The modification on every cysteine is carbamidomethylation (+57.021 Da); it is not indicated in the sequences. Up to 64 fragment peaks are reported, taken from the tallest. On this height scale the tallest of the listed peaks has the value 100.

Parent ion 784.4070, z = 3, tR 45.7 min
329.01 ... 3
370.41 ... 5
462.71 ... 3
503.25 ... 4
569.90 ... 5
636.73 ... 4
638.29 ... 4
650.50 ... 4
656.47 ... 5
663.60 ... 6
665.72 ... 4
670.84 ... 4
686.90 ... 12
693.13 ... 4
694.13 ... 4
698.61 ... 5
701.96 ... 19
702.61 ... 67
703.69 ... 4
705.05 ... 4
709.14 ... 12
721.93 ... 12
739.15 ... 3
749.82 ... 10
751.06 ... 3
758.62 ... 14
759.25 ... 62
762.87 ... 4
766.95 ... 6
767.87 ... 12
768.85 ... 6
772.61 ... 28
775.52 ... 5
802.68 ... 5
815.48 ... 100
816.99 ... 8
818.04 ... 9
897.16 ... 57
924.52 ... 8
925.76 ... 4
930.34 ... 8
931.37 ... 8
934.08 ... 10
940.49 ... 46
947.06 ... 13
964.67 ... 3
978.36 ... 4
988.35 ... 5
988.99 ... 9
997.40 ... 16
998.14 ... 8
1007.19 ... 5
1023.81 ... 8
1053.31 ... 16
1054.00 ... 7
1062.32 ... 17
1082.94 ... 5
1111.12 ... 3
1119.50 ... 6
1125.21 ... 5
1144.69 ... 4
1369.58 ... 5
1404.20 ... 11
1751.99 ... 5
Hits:
* LDENSYILPGLGDAGDRLFGTK 0.90
Precursor mass error: +7.9 ppm | Cleavages seen: 6 of 21 | Measured neutral mass: 2350.199 Da | Stretches of unproven order: L1-D2, E3-N4, Y6-L8, P9-G15, R17-K22
Peak labels:
y14^2 702.61
y6 721.93
b15-H2O^2 749.82
b15^2 758.62
y16^2 or b16^2 815.48
y17^2 897.16
y18^2 940.49
y19-H2O^2 988.99
y20^2 1062.32
y14 1404.20

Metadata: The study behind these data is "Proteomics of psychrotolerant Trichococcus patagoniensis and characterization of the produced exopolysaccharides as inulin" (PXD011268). Sample: Trichococcus patagoniensis. Recorded for this sample: strain: DSM 18806T; material: cells; treatment: growth at 0 °C; extract: French press lysate, in-gel tryptic digest; fraction: gel slice d. Protein digestion was performed with trypsin. Precursors were fragmented using CID; instrument: LTQ Orbitrap. Fragment masses are of low resolution, good to about 0.5 m/z.